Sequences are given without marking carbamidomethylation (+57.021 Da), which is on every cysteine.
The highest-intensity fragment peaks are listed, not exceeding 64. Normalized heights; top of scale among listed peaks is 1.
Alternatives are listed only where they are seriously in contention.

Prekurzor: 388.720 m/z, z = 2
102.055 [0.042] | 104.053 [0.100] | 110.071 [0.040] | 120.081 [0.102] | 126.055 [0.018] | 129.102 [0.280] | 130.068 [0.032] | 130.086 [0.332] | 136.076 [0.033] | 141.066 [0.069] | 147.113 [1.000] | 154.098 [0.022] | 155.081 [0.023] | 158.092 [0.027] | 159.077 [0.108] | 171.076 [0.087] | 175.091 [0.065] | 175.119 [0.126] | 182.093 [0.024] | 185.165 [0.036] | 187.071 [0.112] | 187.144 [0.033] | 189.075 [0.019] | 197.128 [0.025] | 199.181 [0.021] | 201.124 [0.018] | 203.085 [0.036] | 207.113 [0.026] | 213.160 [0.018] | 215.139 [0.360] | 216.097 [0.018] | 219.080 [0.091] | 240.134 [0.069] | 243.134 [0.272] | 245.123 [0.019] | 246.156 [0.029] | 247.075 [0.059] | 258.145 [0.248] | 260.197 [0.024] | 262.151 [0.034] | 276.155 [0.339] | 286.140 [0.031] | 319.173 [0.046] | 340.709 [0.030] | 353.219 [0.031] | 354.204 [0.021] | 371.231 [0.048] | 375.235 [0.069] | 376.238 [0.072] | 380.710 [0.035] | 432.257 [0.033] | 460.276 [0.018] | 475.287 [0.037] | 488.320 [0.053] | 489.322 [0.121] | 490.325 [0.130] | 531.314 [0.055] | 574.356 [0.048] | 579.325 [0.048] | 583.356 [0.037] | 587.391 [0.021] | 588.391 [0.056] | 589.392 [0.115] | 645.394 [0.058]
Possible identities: {"MAVTNLK": "high"}
Elemental formula: C33H61N9O10S
Theoretical neutral mass: 775.4262 Da
Share of listed intensity explained: 35%
Species: Homo sapiens
Interpreted peaks:
y1: 147.11
y2: 260.20
y4: 475.29
y5: 574.36
y6: 645.39
b2: 203.09
y1-H2O: 129.10
y1-NH3: 130.09
a2: 175.09
immonium M: 104.05

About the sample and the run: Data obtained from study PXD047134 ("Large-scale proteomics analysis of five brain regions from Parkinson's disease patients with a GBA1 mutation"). Source species: Homo sapiens. The sample: material: brain tissue; clinical group: idiopathic Parkinson's disease. Digestion of the proteins employed trypsin. Mass spectrometer Q Exactive HF, fragmentation HCD.